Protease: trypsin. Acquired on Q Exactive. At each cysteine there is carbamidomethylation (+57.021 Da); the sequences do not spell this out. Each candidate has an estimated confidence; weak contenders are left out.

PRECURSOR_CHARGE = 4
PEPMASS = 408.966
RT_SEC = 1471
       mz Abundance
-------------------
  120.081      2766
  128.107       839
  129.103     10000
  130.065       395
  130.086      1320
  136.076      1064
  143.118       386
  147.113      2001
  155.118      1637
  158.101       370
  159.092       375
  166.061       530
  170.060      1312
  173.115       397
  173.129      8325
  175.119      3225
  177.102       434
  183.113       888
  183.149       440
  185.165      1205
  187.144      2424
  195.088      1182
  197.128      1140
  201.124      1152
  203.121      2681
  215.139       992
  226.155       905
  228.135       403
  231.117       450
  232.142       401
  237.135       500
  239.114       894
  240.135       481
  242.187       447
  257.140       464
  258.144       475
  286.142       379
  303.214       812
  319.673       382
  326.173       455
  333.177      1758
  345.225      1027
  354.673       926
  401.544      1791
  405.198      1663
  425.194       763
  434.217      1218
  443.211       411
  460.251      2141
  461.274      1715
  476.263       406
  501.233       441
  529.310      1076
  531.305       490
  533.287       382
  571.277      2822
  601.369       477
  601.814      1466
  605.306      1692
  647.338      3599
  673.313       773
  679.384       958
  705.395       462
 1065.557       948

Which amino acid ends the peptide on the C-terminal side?
K, lysine.

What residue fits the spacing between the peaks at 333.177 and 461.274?
The observed gap, 128.097, agrees with the residue mass of lysine (K), 128.095.

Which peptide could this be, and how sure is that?
TVMVHGFTLGEKGEK (almost certain)

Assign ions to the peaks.
immonium F = 120.081, y1-H2O = 129.103, y1-NH3 = 130.086, y1 = 147.113, a2 = 173.129, b2-H2O = 183.113, b2 = 201.124, y2-H2O = 258.144, y3 = 333.177, y11^3+ = 401.544, int(MVHG) = 425.194, y4 = 461.274, y10^2+ = 533.287, y11^2+ = 601.814, y6 = 647.338, y10 = 1065.557

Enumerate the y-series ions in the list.
y1, y3, y4, y6, y10 and y11.

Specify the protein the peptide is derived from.
Isoleucine--tRNA ligase, mitochondrial (Iars2, Q8BIJ6), residues 650 to 664.

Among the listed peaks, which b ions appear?
b2.

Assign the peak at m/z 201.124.
The signal at m/z 201.124 corresponds to b2, namely the first 2 residues (TV), charge 1+.